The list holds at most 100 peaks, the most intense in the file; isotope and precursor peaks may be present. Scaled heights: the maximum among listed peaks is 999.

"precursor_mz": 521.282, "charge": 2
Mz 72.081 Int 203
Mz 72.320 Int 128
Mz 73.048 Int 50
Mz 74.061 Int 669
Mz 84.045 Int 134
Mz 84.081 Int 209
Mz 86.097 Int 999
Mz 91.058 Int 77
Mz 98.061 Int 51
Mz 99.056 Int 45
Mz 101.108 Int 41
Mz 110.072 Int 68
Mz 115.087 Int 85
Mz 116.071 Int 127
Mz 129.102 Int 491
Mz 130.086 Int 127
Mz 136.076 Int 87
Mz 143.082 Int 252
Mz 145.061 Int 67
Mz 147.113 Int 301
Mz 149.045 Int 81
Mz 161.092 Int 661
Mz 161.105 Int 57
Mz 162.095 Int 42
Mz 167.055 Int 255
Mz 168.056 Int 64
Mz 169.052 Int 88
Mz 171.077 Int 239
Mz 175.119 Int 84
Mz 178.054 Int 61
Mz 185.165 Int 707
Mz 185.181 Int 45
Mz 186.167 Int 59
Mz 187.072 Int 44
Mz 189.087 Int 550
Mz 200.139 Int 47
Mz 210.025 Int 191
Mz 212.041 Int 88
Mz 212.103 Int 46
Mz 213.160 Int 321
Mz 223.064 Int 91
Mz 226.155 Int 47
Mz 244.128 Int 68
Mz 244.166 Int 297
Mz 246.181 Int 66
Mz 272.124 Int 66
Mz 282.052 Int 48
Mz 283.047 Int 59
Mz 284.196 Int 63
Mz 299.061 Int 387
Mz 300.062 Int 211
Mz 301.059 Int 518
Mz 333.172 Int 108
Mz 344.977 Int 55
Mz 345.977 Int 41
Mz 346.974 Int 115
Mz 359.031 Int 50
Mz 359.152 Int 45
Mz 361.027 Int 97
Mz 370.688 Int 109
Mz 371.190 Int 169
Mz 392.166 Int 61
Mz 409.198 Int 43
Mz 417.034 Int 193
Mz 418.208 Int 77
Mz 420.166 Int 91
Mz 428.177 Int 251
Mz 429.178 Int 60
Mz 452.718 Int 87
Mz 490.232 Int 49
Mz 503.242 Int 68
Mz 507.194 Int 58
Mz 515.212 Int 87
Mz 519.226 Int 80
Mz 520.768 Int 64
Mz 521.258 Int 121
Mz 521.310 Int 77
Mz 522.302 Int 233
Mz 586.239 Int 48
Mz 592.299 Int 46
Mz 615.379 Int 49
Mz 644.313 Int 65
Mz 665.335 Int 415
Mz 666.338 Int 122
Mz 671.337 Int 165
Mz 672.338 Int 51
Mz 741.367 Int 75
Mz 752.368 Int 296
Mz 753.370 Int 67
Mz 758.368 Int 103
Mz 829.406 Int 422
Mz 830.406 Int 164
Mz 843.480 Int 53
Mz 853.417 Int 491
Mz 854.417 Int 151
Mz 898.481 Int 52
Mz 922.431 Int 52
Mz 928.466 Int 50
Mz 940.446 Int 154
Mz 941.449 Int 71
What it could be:
#1 IVASPNTDPK (prob. 0.99)
Mods: none
Monoisotopic mass: 1040.5502 Da
Bond coverage: 6 of 9
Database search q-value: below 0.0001
Precursor neutral mass: 1040.549 Da
Order not fixed by the main ion series: P5-D8
Interpreted peaks:
imm(L/I): 86.097
a2+: 185.165
imm(T): 74.061
y1-H2O+: 129.102
y8+: 829.406
b2+: 213.160
y1+: 147.113
y2+: 244.166
int PNTD: 428.177
imm(K-NH3): 84.081
imm(V): 72.081
y6+: 671.337
y8+ 13C: 830.406
y1-NH3+: 130.086
y7+: 758.368
b3+: 284.196
int PNTD 13C: 429.178
a2+ 13C: 186.167
y6+ 13C: 672.338
y9+: 928.466
y2-H2O+: 226.155
imm(K): 101.108

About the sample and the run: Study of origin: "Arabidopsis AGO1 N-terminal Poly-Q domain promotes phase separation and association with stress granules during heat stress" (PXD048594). Species of origin: Arabidopsis thaliana. GFP-AGO1 was immunoprecipitated from Arabidopsis seedlings after 1 h heat stress at 37°C and its interacting proteins were identified by mass spectrometry. Enrichment was measured against Col-0 and GFP-only control IPs. Sample details: material: seedlings, GFP immunoprecipitate. The protease here was trypsin. Tandem mass spectra were obtained on Q Exactive Plus.